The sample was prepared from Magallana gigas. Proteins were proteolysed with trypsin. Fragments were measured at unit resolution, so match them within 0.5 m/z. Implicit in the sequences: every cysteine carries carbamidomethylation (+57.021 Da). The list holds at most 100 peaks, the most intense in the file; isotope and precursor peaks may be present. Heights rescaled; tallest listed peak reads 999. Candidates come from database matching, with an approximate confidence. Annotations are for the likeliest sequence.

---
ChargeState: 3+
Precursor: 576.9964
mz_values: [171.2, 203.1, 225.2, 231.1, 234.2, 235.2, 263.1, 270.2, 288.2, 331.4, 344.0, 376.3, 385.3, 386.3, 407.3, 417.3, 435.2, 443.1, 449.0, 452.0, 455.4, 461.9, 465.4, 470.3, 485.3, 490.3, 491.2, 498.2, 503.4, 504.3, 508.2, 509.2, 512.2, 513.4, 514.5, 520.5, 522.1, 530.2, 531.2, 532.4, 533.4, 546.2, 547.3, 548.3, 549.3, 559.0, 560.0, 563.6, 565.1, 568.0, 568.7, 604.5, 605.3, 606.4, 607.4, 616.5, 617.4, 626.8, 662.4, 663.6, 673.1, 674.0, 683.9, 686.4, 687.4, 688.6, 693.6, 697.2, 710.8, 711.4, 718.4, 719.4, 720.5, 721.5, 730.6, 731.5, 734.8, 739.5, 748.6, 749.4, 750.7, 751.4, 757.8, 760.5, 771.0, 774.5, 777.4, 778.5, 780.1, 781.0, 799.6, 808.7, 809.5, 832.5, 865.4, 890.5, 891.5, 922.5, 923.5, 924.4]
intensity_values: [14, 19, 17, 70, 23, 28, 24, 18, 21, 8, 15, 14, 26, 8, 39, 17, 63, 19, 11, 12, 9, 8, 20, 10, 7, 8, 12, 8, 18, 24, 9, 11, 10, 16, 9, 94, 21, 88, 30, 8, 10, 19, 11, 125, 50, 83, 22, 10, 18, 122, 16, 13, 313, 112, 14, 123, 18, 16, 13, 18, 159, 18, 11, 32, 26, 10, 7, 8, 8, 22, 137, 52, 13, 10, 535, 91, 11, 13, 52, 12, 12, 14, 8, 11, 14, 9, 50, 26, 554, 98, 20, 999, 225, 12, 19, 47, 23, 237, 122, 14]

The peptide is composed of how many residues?
Peptide length = 16 residues.

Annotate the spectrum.
| m/z | ion |
|---|---|
| 234.2 | y(2) +SK |
| 559.0 | y(10)++ |
| 616.5 | y(11)++ +D |
| 673.1 | y(12)++ +L |
| 730.6 | y(13)++ +D |
| 780.1 | y(14)++ +V |
| 520.5 | y(14)+++ |
| 808.7 | y(15)++ +G |
| 385.3 | b(4) |
| 748.6 | b(14)++ |
| 386.3 | b(4) 13C |

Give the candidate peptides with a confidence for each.
IGVDLDTLQAVLKESK (0.99)